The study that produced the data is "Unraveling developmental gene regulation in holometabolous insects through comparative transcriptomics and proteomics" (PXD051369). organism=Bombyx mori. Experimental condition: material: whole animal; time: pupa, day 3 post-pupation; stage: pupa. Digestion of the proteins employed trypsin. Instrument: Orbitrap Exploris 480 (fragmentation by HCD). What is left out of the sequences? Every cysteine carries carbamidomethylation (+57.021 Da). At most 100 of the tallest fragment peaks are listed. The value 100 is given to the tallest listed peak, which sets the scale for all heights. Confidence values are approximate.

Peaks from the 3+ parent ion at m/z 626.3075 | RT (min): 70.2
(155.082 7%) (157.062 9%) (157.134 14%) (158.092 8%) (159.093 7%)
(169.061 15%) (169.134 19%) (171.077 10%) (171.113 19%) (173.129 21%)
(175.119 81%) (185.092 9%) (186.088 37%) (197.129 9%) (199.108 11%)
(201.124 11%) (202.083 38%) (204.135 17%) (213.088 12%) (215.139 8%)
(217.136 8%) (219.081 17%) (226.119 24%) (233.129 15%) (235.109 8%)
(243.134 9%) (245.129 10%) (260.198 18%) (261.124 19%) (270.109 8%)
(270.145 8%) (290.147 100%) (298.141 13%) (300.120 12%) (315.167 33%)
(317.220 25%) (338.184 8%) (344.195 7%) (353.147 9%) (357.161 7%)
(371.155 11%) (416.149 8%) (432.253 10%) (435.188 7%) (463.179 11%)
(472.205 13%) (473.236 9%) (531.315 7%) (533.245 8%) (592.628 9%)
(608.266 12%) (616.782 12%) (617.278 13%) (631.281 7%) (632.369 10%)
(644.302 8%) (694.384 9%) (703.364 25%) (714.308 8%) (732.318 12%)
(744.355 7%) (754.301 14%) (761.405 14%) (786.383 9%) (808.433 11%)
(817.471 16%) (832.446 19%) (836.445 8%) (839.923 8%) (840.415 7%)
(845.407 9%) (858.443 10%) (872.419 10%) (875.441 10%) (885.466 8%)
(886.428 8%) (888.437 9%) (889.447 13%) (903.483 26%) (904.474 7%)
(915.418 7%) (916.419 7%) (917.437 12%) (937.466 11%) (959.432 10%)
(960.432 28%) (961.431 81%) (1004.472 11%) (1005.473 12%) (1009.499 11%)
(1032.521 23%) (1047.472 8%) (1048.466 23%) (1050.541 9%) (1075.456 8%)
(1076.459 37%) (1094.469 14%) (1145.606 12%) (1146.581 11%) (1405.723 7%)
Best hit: TPDGTPYLEAAEKDEIK (fairly high)
Calculated monoisotopic mass: 1875.9102 Da
Explained intensity: 19%
Cleavages seen: 11 of 16
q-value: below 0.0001
Protein match: Myotrophin (101741544, A0A8R2AM00)
Residues: 96-112
Order not fixed by the main ion series: D3-G4, P6-Y7, K13-E15, I16-K17
Fragment assignments:
* 260.20 = y2
* 632.37 = y5
* 761.41 = y6
* 832.45 = y7
* 903.48 = y8
* 1032.52 = y9
* 1145.61 = y10
* 1405.72 = y12
* 703.36 = y12^2
* 839.92 = y15^2
* 888.44 = y16^2
* 592.63 = y16^3
* 199.11 = b2
* 371.16 = b4
* 472.21 = b5
* 732.32 = b7
* 845.41 = b8
* 885.47 = y8-H2O
* 353.15 = b4-H2O
* 714.31 = b7-H2O
* 171.11 = a2